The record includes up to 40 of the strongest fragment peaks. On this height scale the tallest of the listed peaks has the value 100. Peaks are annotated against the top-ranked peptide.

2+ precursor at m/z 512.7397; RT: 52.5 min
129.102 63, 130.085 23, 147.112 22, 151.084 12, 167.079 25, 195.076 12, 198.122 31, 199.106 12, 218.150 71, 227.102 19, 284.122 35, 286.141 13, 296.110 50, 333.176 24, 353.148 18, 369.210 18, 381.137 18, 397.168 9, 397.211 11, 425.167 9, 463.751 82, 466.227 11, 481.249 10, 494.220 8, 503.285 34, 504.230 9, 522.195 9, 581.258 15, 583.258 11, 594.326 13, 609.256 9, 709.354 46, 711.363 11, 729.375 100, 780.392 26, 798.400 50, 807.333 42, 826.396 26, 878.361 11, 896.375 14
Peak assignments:
129.102 → y1-H2O
130.085 → y1-NH3
147.112 → y1
198.122 → b2-H3PO4
199.106 → int(PE-CO)
218.150 → y2
227.102 → int(PE)
284.122 → int(PEG)
286.141 → int(GID)
333.176 → y3
463.751 → precursor-H3PO4^2
503.285 → y5
504.230 → precursor-NH3^2
522.195 → b4
594.326 → b6-H3PO4
709.354 → b7-H3PO4
711.363 → y7-H2O
729.375 → y7
780.392 → b8-H3PO4
798.400 → y8-H3PO4
807.333 → b7
878.361 → b8
896.375 → y8
First choice: KS[Phospho]PEGIDAK (99%)
PTMs: phosphorylation on S2
Elemental formula: C40H70N11O18P
Theoretical neutral mass: 1023.4638 Da
Precursor mass error: +1.0 ppm
Matched intensity: 74%
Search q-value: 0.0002
Stretches of unproven order: P3-E4, G5-I6

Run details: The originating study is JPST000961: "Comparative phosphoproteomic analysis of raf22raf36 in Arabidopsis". The sample comes from Arabidopsis thaliana. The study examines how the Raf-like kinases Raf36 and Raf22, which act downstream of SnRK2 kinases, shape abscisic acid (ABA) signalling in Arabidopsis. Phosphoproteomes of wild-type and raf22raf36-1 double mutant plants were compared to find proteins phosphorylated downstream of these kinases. Phosphopeptide-enriched protein digests from Arabidopsis plants analysed by LC-MS/MS on a TripleTOF 5600. The peptides come from proteins digested with trypsin. Spectra from TripleTOF 5600.